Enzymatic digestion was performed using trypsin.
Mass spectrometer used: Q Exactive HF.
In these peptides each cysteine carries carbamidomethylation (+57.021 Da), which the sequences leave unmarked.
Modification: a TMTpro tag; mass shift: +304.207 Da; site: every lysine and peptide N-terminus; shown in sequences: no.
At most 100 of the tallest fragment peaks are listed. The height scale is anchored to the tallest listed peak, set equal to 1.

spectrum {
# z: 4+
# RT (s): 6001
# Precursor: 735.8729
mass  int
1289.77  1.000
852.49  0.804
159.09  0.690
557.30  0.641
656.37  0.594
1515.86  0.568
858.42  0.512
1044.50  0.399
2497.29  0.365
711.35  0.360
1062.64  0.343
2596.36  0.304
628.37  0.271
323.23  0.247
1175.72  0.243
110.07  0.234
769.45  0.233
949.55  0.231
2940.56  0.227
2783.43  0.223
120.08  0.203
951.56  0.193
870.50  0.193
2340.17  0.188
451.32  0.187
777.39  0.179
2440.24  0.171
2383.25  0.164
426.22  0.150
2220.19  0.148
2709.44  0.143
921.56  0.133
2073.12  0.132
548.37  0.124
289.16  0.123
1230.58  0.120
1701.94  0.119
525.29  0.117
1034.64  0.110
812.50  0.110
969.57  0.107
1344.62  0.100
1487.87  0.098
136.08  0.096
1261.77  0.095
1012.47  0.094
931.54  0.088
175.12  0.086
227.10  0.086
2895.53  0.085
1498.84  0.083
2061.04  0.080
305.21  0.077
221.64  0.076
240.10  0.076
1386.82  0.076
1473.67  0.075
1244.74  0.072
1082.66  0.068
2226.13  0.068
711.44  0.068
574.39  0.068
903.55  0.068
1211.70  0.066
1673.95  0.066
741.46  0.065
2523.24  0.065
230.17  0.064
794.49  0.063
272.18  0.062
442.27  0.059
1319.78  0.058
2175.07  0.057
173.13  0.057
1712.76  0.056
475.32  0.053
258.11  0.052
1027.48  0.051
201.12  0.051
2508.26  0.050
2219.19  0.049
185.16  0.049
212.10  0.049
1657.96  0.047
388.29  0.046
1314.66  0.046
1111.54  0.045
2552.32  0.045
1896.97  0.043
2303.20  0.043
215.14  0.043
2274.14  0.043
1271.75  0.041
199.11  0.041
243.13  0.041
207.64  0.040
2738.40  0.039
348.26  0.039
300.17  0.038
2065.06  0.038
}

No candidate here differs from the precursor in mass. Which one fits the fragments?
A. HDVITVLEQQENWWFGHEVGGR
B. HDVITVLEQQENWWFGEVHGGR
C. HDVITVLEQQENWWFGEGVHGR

Candidate B. The b and y ions that match come to 18 for A, 20 for B and 18 for C.

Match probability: 99%
Labelled peaks:
- Imm-H, 110.07
- Imm-F, 120.08
- Imm-W, 159.09
- TV-CO internal, 173.13
- y1, 175.12
- TV internal, 201.12
- IT internal, 215.14
- b1++, 221.64
- EQ-H2O internal, 240.10
- LE internal, 243.13
- EQ internal, 258.11
- y3, 289.16
- intact tag, 305.21
- y4, 426.22
- b1, 442.27
- y5, 525.29
- b2, 557.30
- a3, 628.37
- b3, 656.37
- y7, 711.35
- a4, 741.46
- b4, 769.45
- b5-H2O, 852.49
- y8, 858.42
- b5, 870.50
- b6-H2O, 951.56
- b6, 969.57
- y9-NH3, 1027.48
- y9, 1044.50
- b7, 1082.66
- b8, 1211.70
- y10, 1230.58
- y11, 1344.62
- y12, 1473.67
- y14-NH3, 1712.76
- b13, 1896.97
- b14-H2O, 2065.06